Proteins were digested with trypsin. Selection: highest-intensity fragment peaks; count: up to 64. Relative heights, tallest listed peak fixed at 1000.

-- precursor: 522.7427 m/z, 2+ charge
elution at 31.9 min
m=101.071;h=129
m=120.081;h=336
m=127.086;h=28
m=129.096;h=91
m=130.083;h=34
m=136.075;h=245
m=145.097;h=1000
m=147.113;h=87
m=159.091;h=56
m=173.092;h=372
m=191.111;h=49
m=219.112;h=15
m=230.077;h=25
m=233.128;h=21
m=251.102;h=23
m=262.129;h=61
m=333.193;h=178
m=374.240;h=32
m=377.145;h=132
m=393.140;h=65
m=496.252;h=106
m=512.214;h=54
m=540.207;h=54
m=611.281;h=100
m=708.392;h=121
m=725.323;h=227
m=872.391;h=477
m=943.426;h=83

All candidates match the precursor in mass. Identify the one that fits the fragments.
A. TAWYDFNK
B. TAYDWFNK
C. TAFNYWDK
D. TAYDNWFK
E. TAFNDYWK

Option E: TAFNDYWK. Ion types: b and y; matched: 5 for A, 4 for B, 6 for C, 4 for D and 8 for E.

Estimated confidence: 0.99
Peak labels:
120.081 → F immonium
136.075 → Y immonium
145.097 → a2
147.113 → y1
159.091 → W immonium
173.092 → b2
219.112 → AF internal
230.077 → ND internal
333.193 → y2
377.145 → FND internal
393.140 → NDY internal
496.252 → y3
540.207 → FNDY internal
611.281 → y4
725.323 → y5
872.391 → y6
943.426 → y7